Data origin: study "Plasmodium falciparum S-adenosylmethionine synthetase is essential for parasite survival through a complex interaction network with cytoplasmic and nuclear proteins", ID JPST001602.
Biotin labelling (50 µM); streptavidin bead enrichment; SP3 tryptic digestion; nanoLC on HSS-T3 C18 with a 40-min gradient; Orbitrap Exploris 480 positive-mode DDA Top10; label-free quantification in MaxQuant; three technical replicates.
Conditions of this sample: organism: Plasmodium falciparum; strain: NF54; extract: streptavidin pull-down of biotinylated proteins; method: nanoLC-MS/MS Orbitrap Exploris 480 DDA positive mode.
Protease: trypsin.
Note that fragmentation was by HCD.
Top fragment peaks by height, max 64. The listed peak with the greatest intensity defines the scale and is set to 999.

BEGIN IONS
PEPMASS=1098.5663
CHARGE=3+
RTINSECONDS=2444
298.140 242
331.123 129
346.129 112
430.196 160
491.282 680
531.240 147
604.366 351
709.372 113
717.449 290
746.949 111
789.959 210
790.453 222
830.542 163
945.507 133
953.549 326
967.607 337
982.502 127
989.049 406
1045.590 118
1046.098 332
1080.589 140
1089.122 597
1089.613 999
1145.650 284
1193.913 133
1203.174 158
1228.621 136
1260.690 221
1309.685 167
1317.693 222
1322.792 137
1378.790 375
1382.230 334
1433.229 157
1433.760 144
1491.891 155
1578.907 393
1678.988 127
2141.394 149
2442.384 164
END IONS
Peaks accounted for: 491.282 (y5), 604.366 (y6), 717.449 (y7), 830.542 (y8), 967.607 (y9), 1378.790 (y11), 1491.891 (y12), 1578.907 (y13), 789.959 (y13^2), 953.549 (y16^2), 989.049 (y17^2), 1045.590 (y18^2), 1089.122 (y19^2), 1145.650 (y20^2), 1203.174 (y21^2), 1317.693 (y23^2), 1382.230 (y24^2), 430.196 (b4), 531.240 (b5), 1080.589 (y19-NH3^2), 298.140 (b3-H2O), 331.123 (internal-SEN), 790.453 (y13^2+i)
Putative peptide: VSENTEDNDISLANNVSLGK[Biotin]HLLIGSSLK [fairly high]
Monoisotopic mass: 3292.6609 Da | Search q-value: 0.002 | Order taken from the database: V1-N4, D7-N8, N14-V16, G19-K20, G25-K29